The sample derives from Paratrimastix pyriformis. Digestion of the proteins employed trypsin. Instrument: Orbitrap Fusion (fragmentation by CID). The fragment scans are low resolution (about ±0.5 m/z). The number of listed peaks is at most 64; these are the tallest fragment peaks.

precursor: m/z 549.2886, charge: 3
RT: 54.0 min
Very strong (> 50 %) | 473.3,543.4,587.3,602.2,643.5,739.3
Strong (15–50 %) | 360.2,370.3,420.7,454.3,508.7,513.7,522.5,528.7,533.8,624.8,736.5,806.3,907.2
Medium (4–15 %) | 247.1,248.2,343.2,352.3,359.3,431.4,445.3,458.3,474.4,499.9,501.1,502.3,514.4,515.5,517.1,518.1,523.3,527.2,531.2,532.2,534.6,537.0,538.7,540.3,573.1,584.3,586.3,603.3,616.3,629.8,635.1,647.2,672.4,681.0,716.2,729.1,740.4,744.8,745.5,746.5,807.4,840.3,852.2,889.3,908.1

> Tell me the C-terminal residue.
The residue is arginine (R).

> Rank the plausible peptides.
1. [TMT6plex]-EVGQYTHEIGQR (99%)

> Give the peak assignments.
543.4 -> p-18^3, 643.5 -> b4 or b9^2, 587.3 -> b8^2, 602.2 -> y5, 473.3 -> y4, 739.3 -> y6, 370.3 -> y6^2, 907.2 -> b6, 522.5 -> b7^2, 360.2 -> y3, 513.7 -> b7-18^2, 806.3 -> b5, 736.5 -> b11^2, 454.3 -> b6^2, 420.7 -> y7^2, 840.3 -> y7, 474.4 -> y4 13C, 908.1 -> b6 13C, 502.3 -> y8^2, 672.4 -> b10^2, 740.4 -> y6 13C, 603.3 -> y5 13C, 458.3 -> b2, 359.3 -> b1, 584.3 -> y5-18, 807.4 -> b5 13C

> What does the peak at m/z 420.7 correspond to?
The ion y7^2 gives the peak at m/z 420.7; it corresponds to the last 7 residues (THEIGQR), charge 2+.

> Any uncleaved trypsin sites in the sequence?
It has none.